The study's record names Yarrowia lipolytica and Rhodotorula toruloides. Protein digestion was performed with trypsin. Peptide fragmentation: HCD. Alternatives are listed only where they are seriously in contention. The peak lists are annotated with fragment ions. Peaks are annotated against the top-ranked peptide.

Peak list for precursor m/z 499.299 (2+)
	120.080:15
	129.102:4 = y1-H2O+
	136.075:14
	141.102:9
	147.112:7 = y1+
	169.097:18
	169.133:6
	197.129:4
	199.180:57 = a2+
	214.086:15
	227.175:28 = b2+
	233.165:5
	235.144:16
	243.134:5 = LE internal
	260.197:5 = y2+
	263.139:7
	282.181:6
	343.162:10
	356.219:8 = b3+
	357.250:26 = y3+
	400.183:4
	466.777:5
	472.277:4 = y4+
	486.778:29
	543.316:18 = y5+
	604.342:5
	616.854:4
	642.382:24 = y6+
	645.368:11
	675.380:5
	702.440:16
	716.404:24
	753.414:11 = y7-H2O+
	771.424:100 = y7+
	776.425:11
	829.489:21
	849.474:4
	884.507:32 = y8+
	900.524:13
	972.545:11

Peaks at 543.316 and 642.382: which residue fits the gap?
The gap amounts to 99.066; the matching residue is valine (V) at residue mass 99.068.

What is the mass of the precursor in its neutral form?
The calculation (m/z − 1.00728) × 2 returns 996.583 Da.

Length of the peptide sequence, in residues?
9 residues long.

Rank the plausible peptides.
ILEVADPLK 0.99
Likely interfering peptide: VYFLPVTADSVRK, 3+, precursor 498.95. Ions: 263.139 [b2+]; 604.342 [y5+]; 675.380 [y6+]; 776.425 [y7+]; 972.545 [y9+]